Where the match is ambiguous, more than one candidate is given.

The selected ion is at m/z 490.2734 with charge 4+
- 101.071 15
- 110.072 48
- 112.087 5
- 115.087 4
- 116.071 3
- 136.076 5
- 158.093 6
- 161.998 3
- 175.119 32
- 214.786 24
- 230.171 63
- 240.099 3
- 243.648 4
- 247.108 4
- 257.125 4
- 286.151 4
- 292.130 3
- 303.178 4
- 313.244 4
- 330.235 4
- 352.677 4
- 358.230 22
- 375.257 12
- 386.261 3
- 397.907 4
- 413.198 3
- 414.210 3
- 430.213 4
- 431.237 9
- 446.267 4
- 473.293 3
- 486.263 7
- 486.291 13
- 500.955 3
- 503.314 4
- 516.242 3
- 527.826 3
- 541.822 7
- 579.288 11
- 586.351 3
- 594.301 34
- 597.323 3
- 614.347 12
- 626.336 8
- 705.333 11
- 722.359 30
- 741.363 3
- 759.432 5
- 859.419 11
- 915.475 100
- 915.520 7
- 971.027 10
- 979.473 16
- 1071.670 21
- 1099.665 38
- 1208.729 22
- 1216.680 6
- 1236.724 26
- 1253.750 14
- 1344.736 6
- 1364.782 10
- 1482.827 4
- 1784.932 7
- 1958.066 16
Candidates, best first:
- (tmt)-QQQQK(tmt)HQYQQR, secure, 99%
Mods: a TMT 6/10/11-plex tag on the N-terminus and a TMT 6/10/11-plex tag on K5; Formula: C78[13C]8H138N26[15N]2O24; Calculated monoisotopic mass: 1957.0648 Da; Explained intensity: 64%; Bonds covered: 10 of 10; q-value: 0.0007; Taxon: Homo sapiens; Precursor neutral mass: 1957.064 Da
Identified fragments: 101.07 is immonium Q, 110.07 is immonium H, 112.09 is immonium R-NH3, 136.08 is immonium Y, 158.09 is y1-NH3, 175.12 is y1, 230.17 is cleaved tag, 257.13 is QQ internal, 286.15 is y2-NH3, 292.13 is QY internal, 303.18 is y2, 330.24 is a1, 358.23 is b1, 414.21 is y3-NH3, 430.21 is y6++, 431.24 is y3, 486.29 is b2, 541.82 is b5-NH3++, 586.35 is a3, 594.30 is y4, 597.32 is b3-NH3, 614.35 is b3, 705.33 is y5-NH3, 722.36 is y5, 859.42 is y6, 1071.67 is a5, 1099.67 is b5, 1208.73 is a6, 1216.68 is y7, 1236.72 is b6, 1344.74 is y8, 1364.78 is b7, 1958.07 is precursor

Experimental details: Source species: Homo sapiens. Recorded for this sample: strain: iPSC line with NKX2-1 GFP and SFTPC tdTomato reporters; material: iPSC-derived alveolar epithelial type 2 cells; genotype: doxycycline-inducible KRAS G12D in AAVS1; extract: whole proteome; tmt mix: doxycycline vs vehicle. Digest: trypsin. Measurements were performed with Q Exactive HF-X as the instrument. Multiply charged fragments may be listed at their singly charged m/z, since the data were charge-deconvoluted.